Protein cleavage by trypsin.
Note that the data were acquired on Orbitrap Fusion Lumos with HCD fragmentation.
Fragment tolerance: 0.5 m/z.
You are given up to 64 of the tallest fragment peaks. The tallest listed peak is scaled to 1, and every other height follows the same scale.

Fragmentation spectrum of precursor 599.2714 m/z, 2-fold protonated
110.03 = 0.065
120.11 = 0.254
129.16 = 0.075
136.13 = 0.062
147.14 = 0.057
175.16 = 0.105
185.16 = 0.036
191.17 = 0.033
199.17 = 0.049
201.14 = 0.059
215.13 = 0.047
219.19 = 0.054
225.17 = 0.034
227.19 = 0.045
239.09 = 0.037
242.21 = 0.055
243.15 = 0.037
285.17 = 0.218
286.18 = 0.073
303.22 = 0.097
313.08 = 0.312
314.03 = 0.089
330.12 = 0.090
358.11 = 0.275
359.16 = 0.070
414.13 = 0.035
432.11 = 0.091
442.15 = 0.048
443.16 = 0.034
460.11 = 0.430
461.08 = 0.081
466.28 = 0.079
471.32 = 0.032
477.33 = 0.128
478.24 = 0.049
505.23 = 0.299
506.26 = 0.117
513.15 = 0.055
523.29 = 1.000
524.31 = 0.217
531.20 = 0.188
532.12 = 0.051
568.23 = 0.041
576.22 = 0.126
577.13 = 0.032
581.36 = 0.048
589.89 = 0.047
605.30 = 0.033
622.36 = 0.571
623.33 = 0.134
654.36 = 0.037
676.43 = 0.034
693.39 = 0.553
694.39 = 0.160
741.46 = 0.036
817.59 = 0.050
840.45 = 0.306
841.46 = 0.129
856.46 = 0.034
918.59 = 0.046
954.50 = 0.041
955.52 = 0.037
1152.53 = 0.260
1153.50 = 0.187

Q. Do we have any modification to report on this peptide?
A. Yes. The peptide carries the following: N-ethylmaleimide on C1.

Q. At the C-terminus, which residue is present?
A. The residue is arginine (R).

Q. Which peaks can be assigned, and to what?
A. 175.16: y1 +R | 303.22: y2 +Q | 466.28: y3 +Y | 523.29: y4 +G | 622.36: y5 +V | 693.39: y6 +A | 840.45: y7 +F | 358.11: b2 +C[Nethylmaleimide]E | 505.23: b3 +F | 576.22: b4 +A | 285.17: y2-H2O | 605.30: y5-NH3 | 676.43: y6-NH3 | 201.14: a1 | 330.12: a2 | 477.33: a3 | 120.11: immonium F | 136.13: immonium Y | 359.16: b2 isotope | 524.31: y4 isotope | 577.13: b4 isotope | 623.33: y5 isotope | 694.39: y6 isotope | 841.46: y7 isotope

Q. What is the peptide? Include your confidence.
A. C[Nethylmaleimide]EFAVGYQR
ID confidence: secure